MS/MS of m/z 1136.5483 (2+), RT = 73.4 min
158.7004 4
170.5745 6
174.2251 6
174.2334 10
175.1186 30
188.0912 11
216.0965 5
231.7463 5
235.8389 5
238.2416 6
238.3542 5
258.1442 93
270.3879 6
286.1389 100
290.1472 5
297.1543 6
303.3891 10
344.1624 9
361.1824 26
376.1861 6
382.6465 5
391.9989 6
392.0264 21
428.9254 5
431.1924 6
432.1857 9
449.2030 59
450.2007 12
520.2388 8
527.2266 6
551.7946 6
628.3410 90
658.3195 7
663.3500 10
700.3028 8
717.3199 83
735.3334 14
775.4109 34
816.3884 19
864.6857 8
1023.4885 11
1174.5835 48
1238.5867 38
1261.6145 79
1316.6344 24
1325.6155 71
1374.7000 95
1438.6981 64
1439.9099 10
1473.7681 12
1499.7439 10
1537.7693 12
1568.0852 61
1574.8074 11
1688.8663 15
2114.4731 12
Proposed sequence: [Carbamidomethyl]-DLYANTVLSGGTTM[Oxidation]FPGIADR
Probability correct: 0.65
Peak identities:
b2	286.1389
y14-CH4SO	1374.7000
a2	258.1442
y6	628.3410
b6-H2O	717.3199
y13-CH4SO	1261.6145
y13	1325.6155
y14	1438.6981
b3	449.2030
y12-CH4SO	1174.5835
y12	1238.5867
y7	775.4109
y1	175.1186
y3	361.1824
b7-H2O	816.3884
y17-CH4SO	1688.8663
b6	735.3334
y15-CH4SO	1473.7681
y15	1537.7693
internal YANT	450.2007
y9	1023.4885
y16-CH4SO	1574.8074
b4	520.2388
b3-H2O	431.1924
internal NT	216.0965
y2	290.1472

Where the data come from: The sample under study is from Schistosoma mansoni. Cleavage enzyme: trypsin. Analysis was carried out on Q Exactive HF.